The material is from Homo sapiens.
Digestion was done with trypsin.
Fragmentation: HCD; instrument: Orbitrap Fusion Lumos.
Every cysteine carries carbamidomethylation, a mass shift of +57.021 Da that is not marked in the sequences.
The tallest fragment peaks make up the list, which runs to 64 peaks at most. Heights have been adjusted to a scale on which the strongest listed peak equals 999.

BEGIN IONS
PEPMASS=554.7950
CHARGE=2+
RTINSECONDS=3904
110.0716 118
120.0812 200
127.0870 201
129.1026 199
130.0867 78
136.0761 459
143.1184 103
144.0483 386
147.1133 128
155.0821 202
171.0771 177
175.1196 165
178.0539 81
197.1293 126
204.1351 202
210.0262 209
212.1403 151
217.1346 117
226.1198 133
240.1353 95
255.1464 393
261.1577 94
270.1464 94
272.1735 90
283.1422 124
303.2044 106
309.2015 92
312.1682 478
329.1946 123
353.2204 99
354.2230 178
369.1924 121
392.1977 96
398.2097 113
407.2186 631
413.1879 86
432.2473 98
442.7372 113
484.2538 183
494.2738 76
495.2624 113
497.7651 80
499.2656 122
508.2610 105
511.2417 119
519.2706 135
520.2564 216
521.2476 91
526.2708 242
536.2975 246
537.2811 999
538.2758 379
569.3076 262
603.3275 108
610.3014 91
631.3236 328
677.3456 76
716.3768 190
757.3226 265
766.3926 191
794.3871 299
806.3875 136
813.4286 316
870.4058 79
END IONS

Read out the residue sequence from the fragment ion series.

In neutral form, the 2+ precursor at m/z 554.7950 has a mass of 1107.575 Da.

y series, read from the C-terminus, beginning at water plus a proton (19.018):
y1 147.1133: +128.0955 = K
y2 204.1351: +57.0218 = G
y3 303.2044: +99.0693 = V
y4 432.2473: +129.0429 = E
y5 569.3076: +137.0603 = H
y6 716.3768: +147.0692 = F
y7 813.4286: +97.0518 = P
From the final y ion to the whole peptide (MH+): 295.15 = residues not identified by this step

We read the b series from the N-terminus, starting from a proton (1.007):
b? 677.3456: +676.3383 = residues not identified by this step
b? 806.3875: +129.0419 = E
Difference between MH+ less water and the last b ion: 284.18 = a gap that could be K + R

These steps get as far as (295.15 Da)PFHEVGK, leaving the gaps open.

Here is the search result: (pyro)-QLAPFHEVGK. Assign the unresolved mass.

Gap 295.15 -> (pyro)-QLA (295.153)
Peptide mass: 1107.571 Da (calculated).

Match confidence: confident, 99%
Assigned peaks:
110.0716 Imm-H
120.0812 Imm-F
129.1026 y1-H2O
130.0867 y1-NH3
147.1133 y1
197.1293 a2
204.1351 y2
303.2044 y3
398.2097 y7-H2O(2+)
407.2186 y7(2+)
432.2473 y4
442.7372 y8(2+)
569.3076 y5
610.3014 int PFHEV
677.3456 b6
716.3768 y6
806.3875 b7
813.4286 y7